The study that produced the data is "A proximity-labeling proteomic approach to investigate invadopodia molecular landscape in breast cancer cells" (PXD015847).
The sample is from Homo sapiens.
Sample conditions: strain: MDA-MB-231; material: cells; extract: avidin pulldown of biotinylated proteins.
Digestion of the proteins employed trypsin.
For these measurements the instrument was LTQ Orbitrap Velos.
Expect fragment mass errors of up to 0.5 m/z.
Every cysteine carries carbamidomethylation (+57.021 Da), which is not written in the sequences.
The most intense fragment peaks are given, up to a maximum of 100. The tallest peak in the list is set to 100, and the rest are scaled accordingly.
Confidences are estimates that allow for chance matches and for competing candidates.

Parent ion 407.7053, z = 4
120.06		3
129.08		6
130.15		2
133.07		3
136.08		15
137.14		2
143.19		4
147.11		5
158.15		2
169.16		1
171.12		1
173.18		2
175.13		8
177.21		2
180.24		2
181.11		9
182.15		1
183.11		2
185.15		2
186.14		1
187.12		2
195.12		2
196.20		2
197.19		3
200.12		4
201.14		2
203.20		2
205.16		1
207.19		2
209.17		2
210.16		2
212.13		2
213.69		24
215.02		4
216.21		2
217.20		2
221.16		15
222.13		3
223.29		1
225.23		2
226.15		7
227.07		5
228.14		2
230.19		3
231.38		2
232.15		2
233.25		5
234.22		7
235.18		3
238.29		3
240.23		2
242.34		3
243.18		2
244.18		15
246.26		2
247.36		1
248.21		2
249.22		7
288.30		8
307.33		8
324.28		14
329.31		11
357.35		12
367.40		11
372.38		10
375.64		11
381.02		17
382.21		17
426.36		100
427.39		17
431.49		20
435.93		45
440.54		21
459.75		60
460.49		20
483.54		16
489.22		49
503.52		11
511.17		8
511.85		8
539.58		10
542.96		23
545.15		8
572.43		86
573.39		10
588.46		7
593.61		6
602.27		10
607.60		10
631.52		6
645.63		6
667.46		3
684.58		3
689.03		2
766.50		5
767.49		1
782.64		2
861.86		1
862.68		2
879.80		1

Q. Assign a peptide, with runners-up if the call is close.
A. YCTANHVDKLPGPR, probability 95%

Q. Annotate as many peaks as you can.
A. 175.13 is y1, 329.31 is y3, 426.36 is y4, 539.58 is y5, 667.46 is y6, 782.64 is y7, 435.93 is y12³⁺, 489.22 is y13³⁺, 324.28 is b2, 602.27 is b10²⁺ or y11²⁺, 136.08 is Imm-Y, 427.39 is y4 M+1